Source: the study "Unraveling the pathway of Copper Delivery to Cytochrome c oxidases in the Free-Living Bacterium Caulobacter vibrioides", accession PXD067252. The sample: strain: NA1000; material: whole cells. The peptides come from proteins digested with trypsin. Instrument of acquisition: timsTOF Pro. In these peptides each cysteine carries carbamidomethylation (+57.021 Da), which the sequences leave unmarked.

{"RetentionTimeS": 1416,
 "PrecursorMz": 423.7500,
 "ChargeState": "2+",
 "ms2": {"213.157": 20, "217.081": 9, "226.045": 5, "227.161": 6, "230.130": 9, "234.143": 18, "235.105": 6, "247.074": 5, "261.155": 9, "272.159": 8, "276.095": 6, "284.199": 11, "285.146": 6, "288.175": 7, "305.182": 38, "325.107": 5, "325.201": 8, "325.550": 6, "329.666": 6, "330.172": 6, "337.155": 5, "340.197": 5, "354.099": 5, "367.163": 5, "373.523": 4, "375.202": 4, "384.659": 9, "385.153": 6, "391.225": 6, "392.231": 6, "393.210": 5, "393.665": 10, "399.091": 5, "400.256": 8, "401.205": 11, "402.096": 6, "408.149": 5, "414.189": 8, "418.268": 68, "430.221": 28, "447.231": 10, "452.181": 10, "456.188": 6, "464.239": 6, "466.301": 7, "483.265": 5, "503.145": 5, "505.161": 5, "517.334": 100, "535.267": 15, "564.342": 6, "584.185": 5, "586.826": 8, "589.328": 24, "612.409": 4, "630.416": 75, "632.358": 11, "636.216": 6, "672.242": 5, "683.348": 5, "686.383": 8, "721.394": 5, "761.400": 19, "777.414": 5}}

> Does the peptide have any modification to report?
The answer is no.

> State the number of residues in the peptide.
The peptide has 8 residues.

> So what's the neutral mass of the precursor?
845.485 Da. Working: subtract the proton mass 1.00728 from the m/z, then multiply by 2.

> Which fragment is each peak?
234.143 y2 +SK | 305.182 y3 +A | 418.268 y4 +L | 517.334 y5 +V | 630.416 y6 +I | 217.081 b2 +SE | 330.172 b3 +I | 400.256 y4-H2O | 612.409 y6-H2O | 272.159 int(LAS) | 284.199 int(VLA)

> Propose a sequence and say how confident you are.
SEIVLASK 99%

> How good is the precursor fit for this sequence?
That is an error of -0.5 ppm, since the calculated m/z is 423.7502.

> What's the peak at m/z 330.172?
m/z 330.172 is identified as b3, representing the first 3 residues (SEI), charge 1+.

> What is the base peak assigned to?
m/z 517.334 is due to y5, that is, the last 5 residues (VLASK), charge 1+.